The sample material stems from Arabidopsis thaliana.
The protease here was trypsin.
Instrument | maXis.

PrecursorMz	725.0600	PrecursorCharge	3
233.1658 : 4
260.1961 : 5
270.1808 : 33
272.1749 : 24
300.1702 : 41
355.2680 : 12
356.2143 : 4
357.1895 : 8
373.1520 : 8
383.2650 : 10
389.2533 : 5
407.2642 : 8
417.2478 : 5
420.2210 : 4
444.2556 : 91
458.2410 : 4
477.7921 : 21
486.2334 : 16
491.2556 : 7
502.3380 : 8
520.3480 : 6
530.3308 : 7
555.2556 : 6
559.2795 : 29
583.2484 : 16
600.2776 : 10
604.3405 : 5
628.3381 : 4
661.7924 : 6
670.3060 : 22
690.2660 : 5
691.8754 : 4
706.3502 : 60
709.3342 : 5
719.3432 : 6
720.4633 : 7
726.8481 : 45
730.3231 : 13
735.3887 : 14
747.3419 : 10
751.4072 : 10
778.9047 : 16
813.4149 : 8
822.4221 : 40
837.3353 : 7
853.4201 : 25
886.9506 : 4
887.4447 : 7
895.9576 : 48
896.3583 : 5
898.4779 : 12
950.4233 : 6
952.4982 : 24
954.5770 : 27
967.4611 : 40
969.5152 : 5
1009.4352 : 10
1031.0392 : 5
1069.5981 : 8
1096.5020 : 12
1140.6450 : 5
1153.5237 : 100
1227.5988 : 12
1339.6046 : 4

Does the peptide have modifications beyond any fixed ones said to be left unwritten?
Nope.

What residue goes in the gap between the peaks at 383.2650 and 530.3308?
A residue mass of 147.0684, that of phenylalanine (F), matches the observed gap of 147.0658.

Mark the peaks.
260.20 [y2], 407.26 [y3], 520.35 [y4], 720.46 [y6], 954.58 [y8], 477.79 [y8++], 1069.60 [y9], 1140.65 [y10], 691.88 [y12++], 735.39 [y13++], 778.90 [y14++], 822.42 [y15++], 895.96 [y16++], 952.50 [y17++], 270.18 [b3], 383.27 [b4], 530.33 [b5], 389.25 [y3-H2O], 502.34 [y4-H2O], 813.41 [y15-H2O++], 886.95 [y16-H2O++], 887.44 [y16-NH3++], 355.27 [a4], 417.25 [internal GVLF]

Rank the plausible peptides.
{"LGVLFSSSQNADPHSLLFIK": 0.99}

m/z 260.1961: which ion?
The peak at m/z 260.1961 comes from y2, that is, the last 2 residues (IK), charge 1+.

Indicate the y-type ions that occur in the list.
y2, y3, y4, y6, y8, y9, y10, y12, y13, y14, y15, y16 and y17.

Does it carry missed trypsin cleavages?
The peptide contains none.